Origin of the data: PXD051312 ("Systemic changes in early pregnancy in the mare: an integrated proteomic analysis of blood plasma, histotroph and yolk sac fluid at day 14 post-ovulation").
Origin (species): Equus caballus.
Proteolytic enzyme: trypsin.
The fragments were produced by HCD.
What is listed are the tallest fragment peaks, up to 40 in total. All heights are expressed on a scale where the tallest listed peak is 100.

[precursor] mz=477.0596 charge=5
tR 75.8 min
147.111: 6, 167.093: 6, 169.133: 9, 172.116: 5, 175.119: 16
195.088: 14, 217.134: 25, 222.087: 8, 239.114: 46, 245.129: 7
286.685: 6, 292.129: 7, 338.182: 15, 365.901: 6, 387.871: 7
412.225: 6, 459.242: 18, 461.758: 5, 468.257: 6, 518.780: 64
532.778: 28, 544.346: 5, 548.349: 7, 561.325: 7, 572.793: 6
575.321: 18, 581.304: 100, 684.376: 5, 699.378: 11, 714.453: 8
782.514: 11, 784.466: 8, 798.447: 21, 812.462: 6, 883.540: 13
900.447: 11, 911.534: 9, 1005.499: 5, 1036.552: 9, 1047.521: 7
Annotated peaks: 175.119 is y1 | 286.685 is y4²⁺ | 459.242 is y7²⁺ | 532.778 is y8²⁺ | 581.304 is y9²⁺ | 387.871 is y9³⁺ | 239.114 is b2 | 338.182 is b3 | 412.225 is b7²⁺ | 461.758 is b8²⁺ | 1036.552 is b9 | 518.780 is b9²⁺ | 575.321 is b10²⁺ | 684.376 is y5-NH3 | 900.447 is y7-NH3 | 1047.521 is y8-NH3 | 572.793 is y9-NH3²⁺ | 217.134 is int. PF-CO | 245.129 is int. PF
Ranking:
1. THVESLRVNLAPFSEELRQR: 0.99
Mods: none
Formula: C103H169N33O32
Precursor mass error: +0.2 ppm
Explained intensity: 69%
Bonds covered: 11 of 19
Protein match: Apolipoprotein A-I (APOA1, A0A9L0RR06)
Position in protein: 162-181
Species: Equus caballus